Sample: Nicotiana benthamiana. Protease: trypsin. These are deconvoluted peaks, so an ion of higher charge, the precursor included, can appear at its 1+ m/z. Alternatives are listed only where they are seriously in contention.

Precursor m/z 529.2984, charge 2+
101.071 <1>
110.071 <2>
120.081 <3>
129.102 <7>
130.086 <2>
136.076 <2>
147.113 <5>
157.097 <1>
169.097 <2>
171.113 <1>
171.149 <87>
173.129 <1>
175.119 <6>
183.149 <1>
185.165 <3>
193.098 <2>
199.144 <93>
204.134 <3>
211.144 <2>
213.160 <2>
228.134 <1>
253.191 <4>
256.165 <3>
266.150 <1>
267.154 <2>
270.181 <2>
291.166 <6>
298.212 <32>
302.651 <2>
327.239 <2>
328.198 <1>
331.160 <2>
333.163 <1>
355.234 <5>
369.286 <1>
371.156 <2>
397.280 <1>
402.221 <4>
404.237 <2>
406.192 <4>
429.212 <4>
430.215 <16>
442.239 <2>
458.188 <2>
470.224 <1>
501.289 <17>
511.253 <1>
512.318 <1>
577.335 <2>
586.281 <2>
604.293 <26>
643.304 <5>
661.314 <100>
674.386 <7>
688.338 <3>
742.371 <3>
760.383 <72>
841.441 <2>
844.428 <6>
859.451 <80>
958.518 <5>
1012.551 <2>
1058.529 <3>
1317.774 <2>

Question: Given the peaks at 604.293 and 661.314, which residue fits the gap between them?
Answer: For a gap of 57.021, the match is glycine (G), with residue mass 57.021.

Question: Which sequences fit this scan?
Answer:
* VVVVGPTDSGK: almost certain, 99%

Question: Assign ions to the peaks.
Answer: 129.102 y1-H2O, 130.086 y1-NH3, 147.113 y1, 157.097 internal-VG, 171.149 a2, 199.144 b2, 204.134 y2, 256.165 internal-VVG, 291.166 y3, 298.212 b3, 302.651 y6²⁺, 331.160 y7²⁺, 355.234 internal-VVVG, 369.286 a4, 371.156 internal-GPTD, 397.280 b4, 406.192 y4, 458.188 internal-PTDSG, 586.281 y6-H2O, 604.293 y6, 643.304 y7-H2O, 661.314 y7, 742.371 y8-H2O, 760.383 y8, 841.441 y9-H2O, 859.451 y9, 958.518 y10

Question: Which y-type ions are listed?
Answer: y1, y2, y3, y4, y6, y7, y8, y9 and y10.

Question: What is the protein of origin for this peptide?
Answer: Protein CLP1 homolog (LOC104238607, A0A1U7XNW5, Nicotiana sylvestris), residues 130 to 140; it is shared, with other genes numbering 2.